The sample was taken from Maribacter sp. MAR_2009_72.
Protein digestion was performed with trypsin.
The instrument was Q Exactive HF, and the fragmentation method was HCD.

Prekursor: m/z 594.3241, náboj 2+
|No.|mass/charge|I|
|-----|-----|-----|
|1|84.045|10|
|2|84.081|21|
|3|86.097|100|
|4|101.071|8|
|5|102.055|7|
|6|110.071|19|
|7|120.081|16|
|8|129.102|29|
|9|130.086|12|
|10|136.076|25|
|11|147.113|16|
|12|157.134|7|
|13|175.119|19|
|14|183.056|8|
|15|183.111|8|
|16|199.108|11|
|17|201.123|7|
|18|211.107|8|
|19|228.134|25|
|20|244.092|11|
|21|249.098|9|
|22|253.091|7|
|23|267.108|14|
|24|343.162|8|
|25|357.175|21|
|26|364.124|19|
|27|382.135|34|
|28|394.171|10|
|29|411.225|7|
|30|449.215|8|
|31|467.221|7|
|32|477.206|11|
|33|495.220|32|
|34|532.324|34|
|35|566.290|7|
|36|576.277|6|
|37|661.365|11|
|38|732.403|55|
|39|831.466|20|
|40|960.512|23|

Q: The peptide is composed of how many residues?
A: The peptide is 10 residues long.

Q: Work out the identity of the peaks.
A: 175.119 is y1, 532.324 is y4, 661.365 is y5, 732.403 is y6, 831.466 is y7, 960.512 is y8, 228.134 is b2, 357.175 is b3, 211.107 is b2-NH3, 244.092 is int. NE, 343.162 is int. NEV, 84.045 is imm E-H2O, 86.097 is imm L/I, 102.055 is imm E, 120.081 is imm F

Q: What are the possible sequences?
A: INEVAEPFIR (99%)

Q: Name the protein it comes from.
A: Uridylate kinase (pyrH, A0A1H4MQM4, Maribacter dokdonensis), residues 104 to 113 (shared; other genes: 1).

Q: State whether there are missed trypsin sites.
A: There are none.

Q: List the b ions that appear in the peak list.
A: b2 and b3.

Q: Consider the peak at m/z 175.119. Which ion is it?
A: m/z 175.119 is y1: the last residue (R), charge 1+.